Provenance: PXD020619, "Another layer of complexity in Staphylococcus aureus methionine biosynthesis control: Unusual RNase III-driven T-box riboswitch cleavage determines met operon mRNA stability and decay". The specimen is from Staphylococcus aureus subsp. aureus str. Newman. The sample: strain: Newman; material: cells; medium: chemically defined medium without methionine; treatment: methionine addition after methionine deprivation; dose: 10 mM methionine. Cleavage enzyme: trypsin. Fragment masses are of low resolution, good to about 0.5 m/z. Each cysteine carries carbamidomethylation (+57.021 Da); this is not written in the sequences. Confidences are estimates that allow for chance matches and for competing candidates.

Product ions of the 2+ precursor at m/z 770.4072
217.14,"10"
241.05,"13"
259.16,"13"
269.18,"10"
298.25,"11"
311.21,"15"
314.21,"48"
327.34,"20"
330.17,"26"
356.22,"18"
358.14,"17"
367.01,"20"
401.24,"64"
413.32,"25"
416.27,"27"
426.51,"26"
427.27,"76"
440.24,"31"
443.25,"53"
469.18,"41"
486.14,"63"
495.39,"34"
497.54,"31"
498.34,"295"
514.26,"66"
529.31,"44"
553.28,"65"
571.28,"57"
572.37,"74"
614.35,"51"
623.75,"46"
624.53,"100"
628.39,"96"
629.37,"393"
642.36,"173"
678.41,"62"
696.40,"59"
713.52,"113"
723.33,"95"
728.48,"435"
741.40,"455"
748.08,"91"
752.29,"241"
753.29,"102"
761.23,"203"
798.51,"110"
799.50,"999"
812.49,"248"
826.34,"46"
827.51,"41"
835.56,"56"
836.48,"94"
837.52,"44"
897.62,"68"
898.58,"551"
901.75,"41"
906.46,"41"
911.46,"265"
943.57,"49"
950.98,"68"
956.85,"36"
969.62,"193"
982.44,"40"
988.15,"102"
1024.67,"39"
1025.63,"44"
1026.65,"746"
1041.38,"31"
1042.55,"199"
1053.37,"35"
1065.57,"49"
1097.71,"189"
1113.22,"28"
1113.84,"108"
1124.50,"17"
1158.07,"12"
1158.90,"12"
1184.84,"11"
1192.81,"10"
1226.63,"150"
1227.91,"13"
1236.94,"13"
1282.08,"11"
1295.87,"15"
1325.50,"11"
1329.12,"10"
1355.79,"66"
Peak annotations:
y3 +LER(+10.01): 427.27
y4 +A: 498.34
y5 +M: 629.37
y6 +V: 728.48
y7 +A: 799.50
y8 +V: 898.58
y9 +A: 969.62
y10 +G: 1026.65
y11 +A: 1097.71
y13 2+ +EE: 678.41
b4: 443.25
b5 +A: 514.26
b6 +G: 571.28
b7 +A: 642.36
b8 +V: 741.40
b9 +A: 812.49
b10 +V: 911.46
b11 +M: 1042.55
b6-H2O: 553.28
b8-H2O: 723.33
b11-H2O: 1024.67
y12 or b13: 1226.63
prec-H2O 2+: 761.23
Proposed peptides:
- IAEEAGAVAVMALER(+10.01) (99%)
Modifications: a heavy SILAC label on R15
Chemical formula: C59[13C]6H112N14[15N]4O22S
Theoretical neutral mass: 1538.8002 Da
Precursor error: -0.2 ppm
Matched intensity: 67%
Cleavages seen: 10 of 14
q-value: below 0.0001
Taxon: Staphylococcus aureus
Measured neutral mass: 1538.800 Da
Order not fixed by the main ion series: I1-A2, L13-R15